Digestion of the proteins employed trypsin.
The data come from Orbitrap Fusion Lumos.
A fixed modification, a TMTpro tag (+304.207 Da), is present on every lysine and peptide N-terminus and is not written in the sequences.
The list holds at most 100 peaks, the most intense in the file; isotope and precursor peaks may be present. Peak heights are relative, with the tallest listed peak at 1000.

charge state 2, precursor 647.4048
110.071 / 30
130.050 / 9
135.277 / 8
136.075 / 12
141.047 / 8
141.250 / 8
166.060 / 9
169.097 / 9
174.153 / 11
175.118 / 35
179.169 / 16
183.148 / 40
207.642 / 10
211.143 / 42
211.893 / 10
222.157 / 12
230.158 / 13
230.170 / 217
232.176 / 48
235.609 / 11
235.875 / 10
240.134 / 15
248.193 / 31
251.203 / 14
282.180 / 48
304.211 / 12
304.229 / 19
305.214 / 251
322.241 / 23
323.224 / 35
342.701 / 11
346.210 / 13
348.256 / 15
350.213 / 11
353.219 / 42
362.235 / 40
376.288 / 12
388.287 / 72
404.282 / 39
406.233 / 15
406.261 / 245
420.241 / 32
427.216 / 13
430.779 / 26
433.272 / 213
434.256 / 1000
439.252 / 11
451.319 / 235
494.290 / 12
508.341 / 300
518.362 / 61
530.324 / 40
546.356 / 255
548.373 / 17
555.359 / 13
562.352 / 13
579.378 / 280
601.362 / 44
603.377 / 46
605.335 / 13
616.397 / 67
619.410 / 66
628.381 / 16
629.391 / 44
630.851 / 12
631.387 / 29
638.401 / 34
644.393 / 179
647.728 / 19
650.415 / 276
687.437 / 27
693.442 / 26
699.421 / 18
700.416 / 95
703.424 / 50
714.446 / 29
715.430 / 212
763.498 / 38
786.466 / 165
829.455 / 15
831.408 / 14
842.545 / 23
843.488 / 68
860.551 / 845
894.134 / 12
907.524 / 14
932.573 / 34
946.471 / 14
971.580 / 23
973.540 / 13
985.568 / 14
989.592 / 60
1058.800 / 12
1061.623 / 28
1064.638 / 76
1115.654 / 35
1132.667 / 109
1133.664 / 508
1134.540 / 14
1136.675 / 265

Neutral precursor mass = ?
1292.795 Da, found by subtracting 1.00728 from the m/z and multiplying the difference by 2.

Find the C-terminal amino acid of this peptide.
K (lysine).

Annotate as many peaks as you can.
y(1) at 451.32 | y(2) at 508.34 | y(3) at 579.38 | y(4) at 650.42 | y(5) at 763.50 | y(6) at 860.55 | y(6)^2+ at 430.78 | b(1) at 434.26 | b(3) at 644.39 | b(4) at 715.43 | b(5) at 786.47 | b(6) at 843.49 | y(3)-NH3 at 562.35 | a(1) at 406.26 | a(3) at 616.40 | a(4) at 687.44 | prec-H2O^2+ at 638.40 | internal PL-CO at 183.15 | internal PL at 211.14 | internal PLA at 282.18 | internal PLAA at 353.22 | whole tag at 305.21

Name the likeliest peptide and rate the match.
  EPLAAGK (confidence 0.99)

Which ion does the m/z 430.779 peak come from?
It is y(6)^2+ at m/z 430.779: the last 6 residues (PLAAGK), charge 2+.

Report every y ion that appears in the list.
y1, y2, y3, y4, y5 and y6.